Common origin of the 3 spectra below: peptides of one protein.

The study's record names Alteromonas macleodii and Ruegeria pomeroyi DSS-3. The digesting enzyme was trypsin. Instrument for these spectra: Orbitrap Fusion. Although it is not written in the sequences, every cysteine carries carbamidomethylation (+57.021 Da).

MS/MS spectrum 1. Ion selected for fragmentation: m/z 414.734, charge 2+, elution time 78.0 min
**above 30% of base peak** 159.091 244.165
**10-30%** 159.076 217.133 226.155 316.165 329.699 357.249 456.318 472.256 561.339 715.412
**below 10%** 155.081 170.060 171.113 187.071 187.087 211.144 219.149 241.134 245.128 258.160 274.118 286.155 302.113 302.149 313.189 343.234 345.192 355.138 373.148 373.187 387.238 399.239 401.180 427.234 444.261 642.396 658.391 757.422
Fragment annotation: 159.076 a2, 159.091 immonium W, 187.071 b2, 211.144 int. LP, 226.155 y2-H2O, 244.165 y2, 258.160 int. WV-CO, 274.118 int. DW-CO, 286.155 int. WV, 302.113 int. DW, 313.189 y5-NH3²⁺, 355.138 b3-H2O, 357.249 y3, 373.148 b3, 399.239 int. WVL, 401.180 int. DWV, 456.318 y4, 642.396 y5, 757.422 y6
Peptide candidates:
1. ADWVLPK	99%
Further peaks fit a co-eluting peptide: IGPFAVPK/2 at m/z 414.75, with 171.113 b2, 343.234 y3, 561.339 y5, 658.391 y6, 715.412 y7

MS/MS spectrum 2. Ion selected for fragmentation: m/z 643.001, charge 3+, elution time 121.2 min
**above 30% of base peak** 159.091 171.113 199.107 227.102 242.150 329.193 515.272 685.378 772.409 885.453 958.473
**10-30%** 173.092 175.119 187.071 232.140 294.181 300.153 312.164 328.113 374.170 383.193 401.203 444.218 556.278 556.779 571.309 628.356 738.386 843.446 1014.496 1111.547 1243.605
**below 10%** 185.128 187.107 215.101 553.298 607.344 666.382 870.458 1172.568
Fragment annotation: 159.091 immonium W, 171.113 b2, 175.119 y1, 185.128 int. AL, 187.071 int. AD, 187.107 int. DV-CO, 215.101 int. DV, 232.140 y2, 242.150 b3, 300.153 int. ALD, 312.164 y3-NH3, 329.193 y3, 401.203 int. ALDT, 515.272 y4, 553.298 b6-H2O, 571.309 b6, 628.356 y5, 666.382 b7-H2O, 685.378 y6, 772.409 y7, 843.446 y8, 870.458 b9, 958.473 y9, 1172.568 y11, 1243.605 y12
Peptide candidates:
1. AVALDTIADVDASGLWPGR	99%
Further peaks fit a co-eluting peptide: TAPEFMAELFK/2 at m/z 642.32, with 173.092 b2, 294.181 y2, 607.344 y5, 738.386 y6, 885.453 y7, 1014.496 y8, 1111.547 y9

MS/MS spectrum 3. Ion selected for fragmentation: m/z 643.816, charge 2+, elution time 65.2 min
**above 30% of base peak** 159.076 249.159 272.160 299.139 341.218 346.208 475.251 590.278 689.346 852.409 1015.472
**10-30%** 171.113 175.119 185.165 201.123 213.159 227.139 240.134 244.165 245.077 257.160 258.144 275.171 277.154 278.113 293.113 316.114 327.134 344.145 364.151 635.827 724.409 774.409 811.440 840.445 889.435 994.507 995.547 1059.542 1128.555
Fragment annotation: 159.076 b2, 244.165 a3, 245.077 int. DE, 249.159 int. IY-CO, 257.160 y2-H2O, 258.144 y2-NH3, 272.160 b3, 275.171 y2, 277.154 int. IY, 299.139 int. YY-CO, 316.114 int. DEA, 327.134 int. YY, 344.145 int. VDE, 346.208 y3, 475.251 y4, 590.278 y5, 689.346 y6, 852.409 y7, 1015.472 y8, 1128.555 y9
Peptide candidates:
1. SAIYYVDEAQK	99%

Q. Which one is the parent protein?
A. Peptide methionine sulfoxide reductase MsrA (msrA-2, Q5LM24, Ruegeria pomeroyi).

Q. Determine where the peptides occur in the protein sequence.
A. SAIYYVDEAQK (93-103), AVALDTIADVDASGLWPGR (104-122), ADWVLPK (158-164).

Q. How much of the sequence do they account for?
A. 22% coverage, from 37 of 170 residues.